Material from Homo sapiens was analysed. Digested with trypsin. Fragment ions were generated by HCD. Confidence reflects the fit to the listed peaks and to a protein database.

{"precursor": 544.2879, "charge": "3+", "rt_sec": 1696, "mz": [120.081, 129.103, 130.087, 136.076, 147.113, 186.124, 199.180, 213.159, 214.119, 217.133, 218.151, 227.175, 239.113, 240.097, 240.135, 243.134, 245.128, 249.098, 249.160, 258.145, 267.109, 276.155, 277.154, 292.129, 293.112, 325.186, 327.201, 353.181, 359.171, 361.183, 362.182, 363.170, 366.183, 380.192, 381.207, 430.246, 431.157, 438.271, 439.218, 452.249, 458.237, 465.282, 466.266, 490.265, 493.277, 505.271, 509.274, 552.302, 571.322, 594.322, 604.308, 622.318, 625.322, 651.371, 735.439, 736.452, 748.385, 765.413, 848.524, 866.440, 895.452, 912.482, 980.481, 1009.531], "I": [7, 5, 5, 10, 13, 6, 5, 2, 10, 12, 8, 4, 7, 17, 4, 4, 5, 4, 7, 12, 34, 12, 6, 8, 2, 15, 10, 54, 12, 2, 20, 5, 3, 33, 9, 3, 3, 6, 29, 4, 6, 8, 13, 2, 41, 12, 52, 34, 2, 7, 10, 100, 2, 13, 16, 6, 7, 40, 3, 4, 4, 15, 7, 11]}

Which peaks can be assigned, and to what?
F immonium: 120.081
y1-H2O: 129.103
y1-NH3: 130.087
Y immonium: 136.076
y1: 147.113
internal NV-CO: 186.124
internal LL-CO: 199.180
internal VL: 213.159
internal NV: 214.119
internal PF-CO: 217.133
internal LL: 227.175
a2: 239.113
internal EL: 243.134
internal PF: 245.128
b2-H2O: 249.098
internal LY-CO: 249.160
y2-H2O: 258.145
b2: 267.109
y2: 276.155
internal LY: 277.154
internal YE: 293.112
internal NVL: 327.201
internal PFN: 359.171
b3-H2O: 362.182
b3: 380.192
y3: 439.218
internal PFNV: 458.237
a4: 465.282
internal NVLY: 490.265
b4: 493.277
y8^2+: 505.271
y4: 552.302
internal PFNVL: 571.322
a5: 594.322
b5-H2O: 604.308
b5: 622.318
y5: 651.371
y6-NH3: 748.385
y6: 765.413
b7: 866.440
y7-NH3: 895.452
y7: 912.482
b8: 980.481
y8: 1009.531

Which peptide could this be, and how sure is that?
HELLQ[+0.9840]PFNVLYEK - 99%

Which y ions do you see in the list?
y1, y2, y3, y4, y5, y6, y7 and y8.

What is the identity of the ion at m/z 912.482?
That peak, m/z 912.482, is y7: the last 7 residues (FNVLYEK), charge 1+.

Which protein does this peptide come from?
Proliferation-associated protein 2G4 (PA2G4, Q9UQ80), residues 299 to 311.

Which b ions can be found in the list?
b2, b3, b4, b5, b7 and b8.